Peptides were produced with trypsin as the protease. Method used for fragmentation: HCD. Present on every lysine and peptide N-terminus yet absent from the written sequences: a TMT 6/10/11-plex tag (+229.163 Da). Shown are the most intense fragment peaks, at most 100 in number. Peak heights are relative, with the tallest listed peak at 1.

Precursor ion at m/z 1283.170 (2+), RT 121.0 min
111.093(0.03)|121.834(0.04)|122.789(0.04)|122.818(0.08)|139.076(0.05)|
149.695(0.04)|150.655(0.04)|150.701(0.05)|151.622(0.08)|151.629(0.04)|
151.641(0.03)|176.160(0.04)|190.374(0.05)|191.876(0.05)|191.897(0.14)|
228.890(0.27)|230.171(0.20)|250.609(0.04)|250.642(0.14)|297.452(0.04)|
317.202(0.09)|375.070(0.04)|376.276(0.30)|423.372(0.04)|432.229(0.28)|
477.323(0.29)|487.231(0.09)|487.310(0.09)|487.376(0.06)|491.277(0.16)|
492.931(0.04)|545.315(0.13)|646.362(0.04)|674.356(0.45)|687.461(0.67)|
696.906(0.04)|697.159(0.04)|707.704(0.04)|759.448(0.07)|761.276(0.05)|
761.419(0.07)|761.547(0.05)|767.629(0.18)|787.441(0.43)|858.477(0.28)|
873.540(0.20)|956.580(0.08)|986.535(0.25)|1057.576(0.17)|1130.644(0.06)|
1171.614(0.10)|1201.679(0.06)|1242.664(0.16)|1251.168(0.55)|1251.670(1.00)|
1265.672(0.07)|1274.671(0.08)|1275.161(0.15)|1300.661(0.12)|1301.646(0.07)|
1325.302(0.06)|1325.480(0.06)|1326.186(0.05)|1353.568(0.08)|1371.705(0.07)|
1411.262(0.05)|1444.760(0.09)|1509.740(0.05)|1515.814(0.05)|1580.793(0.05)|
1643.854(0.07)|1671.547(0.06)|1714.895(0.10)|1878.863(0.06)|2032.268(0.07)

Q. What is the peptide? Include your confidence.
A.
- SDIEIAQANEASSM[Oxidation]WPITK 99%

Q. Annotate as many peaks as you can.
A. 230.171 -> tag ion | 317.202 -> b1 | 376.276 -> y1 | 432.229 -> b2 | 477.323 -> y2 | 545.315 -> b3 | 646.362 -> a4 | 674.356 -> b4 | 687.461 -> y4 | 759.448 -> a5 | 787.441 -> b5 | 858.477 -> b6 | 873.540 -> y5 | 956.580 -> y6-CH4SO | 986.535 -> b7 | 1057.576 -> b8 | 1130.644 -> y8-CH4SO | 1171.614 -> b9 | 1201.679 -> y9-CH4SO | 1251.168 -> precursor-CH4SO++ | 1251.670 -> precursor-CH4SO++ 13C | 1265.672 -> y9 | 1300.661 -> b10 | 1371.705 -> b11 | 1444.760 -> y11-CH4SO | 1643.854 -> y13-CH4SO | 1714.895 -> y14-CH4SO | 1878.863 -> b15

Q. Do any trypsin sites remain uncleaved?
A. Count: 0.

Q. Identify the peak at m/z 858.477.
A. Assignment for m/z 858.477: b6, i.e. the first 6 residues (SDIEIA), charge 1+.

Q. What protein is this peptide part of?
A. Formate--tetrahydrofolate ligase (fhs, A0AAP8J335), residues 2 to 20.